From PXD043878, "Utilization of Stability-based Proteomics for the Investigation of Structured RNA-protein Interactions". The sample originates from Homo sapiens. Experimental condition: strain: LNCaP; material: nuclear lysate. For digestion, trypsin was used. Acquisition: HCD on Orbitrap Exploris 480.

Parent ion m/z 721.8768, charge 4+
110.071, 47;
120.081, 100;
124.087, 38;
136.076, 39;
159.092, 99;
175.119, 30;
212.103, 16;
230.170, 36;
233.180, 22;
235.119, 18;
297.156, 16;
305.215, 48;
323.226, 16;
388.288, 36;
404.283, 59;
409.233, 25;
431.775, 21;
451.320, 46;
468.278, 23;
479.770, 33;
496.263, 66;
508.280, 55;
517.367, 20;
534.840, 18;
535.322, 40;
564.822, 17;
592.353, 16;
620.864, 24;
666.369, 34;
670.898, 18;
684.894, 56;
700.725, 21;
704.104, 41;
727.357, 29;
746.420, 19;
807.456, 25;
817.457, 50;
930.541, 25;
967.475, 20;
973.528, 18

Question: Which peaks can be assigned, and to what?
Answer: y1 +R = 175.119, y4 +PHS = 496.263, y6 +AV = 666.369, y8 +WD = 967.475, b1 +[+304.2071]-V = 404.283, b2 +M = 535.322, b4++ +TK[+304.2071] = 534.840, b5++ +D = 592.353, b6++ +G = 620.864, b7++ +Q = 684.894, int PH = 235.119, imm H = 110.071, imm F = 120.081, imm W = 159.092, cleaved tag = 305.215

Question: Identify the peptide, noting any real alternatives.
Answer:
  [+304.2071]-VMTK[+304.2071]DGQWFTDWDAVPHSR, 0.99